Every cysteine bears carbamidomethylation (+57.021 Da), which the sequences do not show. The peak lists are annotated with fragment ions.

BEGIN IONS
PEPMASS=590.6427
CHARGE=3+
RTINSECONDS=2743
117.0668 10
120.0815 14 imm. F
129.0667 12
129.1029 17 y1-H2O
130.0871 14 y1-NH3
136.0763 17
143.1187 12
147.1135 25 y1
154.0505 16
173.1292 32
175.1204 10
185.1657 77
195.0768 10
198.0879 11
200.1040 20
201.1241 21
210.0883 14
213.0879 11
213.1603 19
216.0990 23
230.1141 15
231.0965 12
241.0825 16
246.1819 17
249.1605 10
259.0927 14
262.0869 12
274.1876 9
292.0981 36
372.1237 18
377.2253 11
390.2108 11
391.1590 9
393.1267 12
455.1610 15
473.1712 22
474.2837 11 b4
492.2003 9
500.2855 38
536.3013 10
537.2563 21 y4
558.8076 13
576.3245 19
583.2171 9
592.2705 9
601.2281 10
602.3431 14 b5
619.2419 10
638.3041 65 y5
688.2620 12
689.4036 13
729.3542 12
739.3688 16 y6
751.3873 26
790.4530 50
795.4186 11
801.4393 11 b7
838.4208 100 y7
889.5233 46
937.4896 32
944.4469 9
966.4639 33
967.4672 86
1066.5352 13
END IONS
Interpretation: RFGIQAQMVTTDFQK
Confidence in the match: almost certain
Alternatives: -
Calculated mass: 1768.8930 Da
Matched intensity: 23%
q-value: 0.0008
Protein: Proteasome subunit beta type-3 (PSMB3, P49720)
Residues: 27-41
Order taken from the database: R1-I4, A6-Q7, D12-Q14
Another precursor seems to contribute: EEMTQSQVSITCMVK, 3+, precursor 590.94. Ions: y2 (246.1819); b2 (259.0927); y3 (377.2253); b5 (619.2419); y6 (751.3873); y8 (937.4896)

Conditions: The specimen is from Homo sapiens. Digestion enzyme: trypsin. Recorded with HCD fragmentation (instrument: Q Exactive).